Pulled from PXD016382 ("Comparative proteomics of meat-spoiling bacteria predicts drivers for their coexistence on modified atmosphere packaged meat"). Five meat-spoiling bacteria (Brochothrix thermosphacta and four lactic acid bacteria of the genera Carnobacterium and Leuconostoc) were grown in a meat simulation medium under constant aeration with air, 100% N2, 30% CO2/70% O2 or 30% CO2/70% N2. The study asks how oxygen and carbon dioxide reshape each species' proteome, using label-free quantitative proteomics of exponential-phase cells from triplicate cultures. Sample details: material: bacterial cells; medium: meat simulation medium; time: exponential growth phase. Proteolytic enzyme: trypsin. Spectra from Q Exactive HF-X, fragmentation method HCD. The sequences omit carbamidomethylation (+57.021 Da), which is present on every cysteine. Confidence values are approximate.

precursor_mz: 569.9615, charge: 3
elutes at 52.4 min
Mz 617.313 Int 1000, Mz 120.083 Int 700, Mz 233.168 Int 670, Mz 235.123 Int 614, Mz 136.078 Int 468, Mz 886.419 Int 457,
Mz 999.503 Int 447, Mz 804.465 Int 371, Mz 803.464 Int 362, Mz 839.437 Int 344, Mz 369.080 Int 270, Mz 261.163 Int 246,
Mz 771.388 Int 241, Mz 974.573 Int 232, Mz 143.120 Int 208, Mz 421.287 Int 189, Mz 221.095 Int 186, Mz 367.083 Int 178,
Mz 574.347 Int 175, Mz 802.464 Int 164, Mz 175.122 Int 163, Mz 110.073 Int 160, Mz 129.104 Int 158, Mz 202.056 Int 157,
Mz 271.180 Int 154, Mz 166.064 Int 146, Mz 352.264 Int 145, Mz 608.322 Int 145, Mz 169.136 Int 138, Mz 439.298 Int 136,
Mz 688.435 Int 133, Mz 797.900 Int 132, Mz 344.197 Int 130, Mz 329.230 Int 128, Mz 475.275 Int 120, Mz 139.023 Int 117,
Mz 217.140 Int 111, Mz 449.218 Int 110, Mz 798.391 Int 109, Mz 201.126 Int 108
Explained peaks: 175.122: y1 +R, 608.322: y5, 771.388: y6 +Y, 886.419: y7 +D, 999.503: y8 +I, 617.313: y10++ +PH, 797.900: y13++ +FVD, 261.163: b2 +IF, 233.168: a2, 235.123: int PH, 449.218: int VDPH, 110.073: immonium H, 120.083: immonium F, 136.078: immonium Y
Suggested sequence: IFVDPHIDYFTANR
Assignment confidence: 99%
Other possibilities: none
Modifications: none | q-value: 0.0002 | Neutral mass: 1706.863 Da